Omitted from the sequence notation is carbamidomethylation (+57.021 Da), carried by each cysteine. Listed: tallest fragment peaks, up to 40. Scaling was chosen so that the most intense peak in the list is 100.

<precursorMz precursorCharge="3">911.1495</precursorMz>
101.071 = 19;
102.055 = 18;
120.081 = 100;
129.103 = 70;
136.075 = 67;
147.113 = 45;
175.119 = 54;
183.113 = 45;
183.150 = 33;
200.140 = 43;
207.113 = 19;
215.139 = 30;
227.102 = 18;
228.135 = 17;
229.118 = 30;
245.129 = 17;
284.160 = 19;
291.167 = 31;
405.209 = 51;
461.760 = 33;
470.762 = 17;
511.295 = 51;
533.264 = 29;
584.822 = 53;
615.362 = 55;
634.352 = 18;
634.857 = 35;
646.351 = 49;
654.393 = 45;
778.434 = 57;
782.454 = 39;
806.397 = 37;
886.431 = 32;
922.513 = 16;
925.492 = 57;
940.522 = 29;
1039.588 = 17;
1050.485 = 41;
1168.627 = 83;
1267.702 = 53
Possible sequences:
1) TRPSVIQGTVEVLTSLM(+15.99)QELQNSGK (confidence 0.99)
Formula: C115H199N33O41S
Intensity explained: 58%
Protein: M-phase phosphoprotein 9 (MPHOSPH9, Q99550)
Location: 52-76
Protein's organism: Homo sapiens
Assigned peaks:
101.071  Q immonium
102.055  E immonium
129.103  y1-H2O
147.113  y1
215.139  internal-LT
229.118  internal-VE
284.160  internal-PSV
291.167  y3
405.209  y4
461.760  b9-H2O 2+
470.762  b9 2+
511.295  b10-H2O 2+
533.264  y5
584.822  b11 2+
634.352  b12 2+
646.351  y6
654.393  b6
782.454  b7
886.431  y8-NH3
922.513  b9-H2O
940.522  b9
1039.588  b10
1050.485  y9
1168.627  b11
1267.702  b12

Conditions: The sample material stems from Homo sapiens. The study identifies the protein content of purified human centrosomes. Two independently prepared centrosome fractions were analysed by nanoLC-MS/MS and their protein contents compared. Experimental condition: material: purified centrosomes; extract: centrosome fraction; method: nanoLC-MS/MS, Q Exactive. The protease used was trypsin. Fragmentation type: HCD.